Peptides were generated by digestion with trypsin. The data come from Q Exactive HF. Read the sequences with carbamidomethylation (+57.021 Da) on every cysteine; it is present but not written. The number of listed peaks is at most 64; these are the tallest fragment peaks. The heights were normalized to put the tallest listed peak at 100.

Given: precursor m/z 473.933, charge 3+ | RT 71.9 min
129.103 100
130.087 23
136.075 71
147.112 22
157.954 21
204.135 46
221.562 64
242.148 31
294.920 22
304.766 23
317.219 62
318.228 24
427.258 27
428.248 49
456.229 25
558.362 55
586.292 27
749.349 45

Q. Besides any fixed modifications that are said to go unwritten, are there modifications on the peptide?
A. No reportable modification.

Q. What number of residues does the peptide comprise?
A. A total of 12 residues.

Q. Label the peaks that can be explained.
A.
147.11  y1
204.14  y2
317.22  y3
558.36  y5
586.29  b5
749.35  b6
129.10  y1-18
130.09  y1-17
428.25  y4-17
136.08  Imm-Y

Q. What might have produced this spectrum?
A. {"DDLKNYLIQLGK": "very strong, 99%"}

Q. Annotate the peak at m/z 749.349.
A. m/z 749.349 = b6; the first 6 residues (DDLKNY), charge 1+.

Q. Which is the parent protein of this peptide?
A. UTP--glucose-1-phosphate uridylyltransferase (cap4C, P58313, Streptococcus pneumoniae), residues 282 to 293.

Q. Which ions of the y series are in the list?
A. y1, y2, y3 and y5.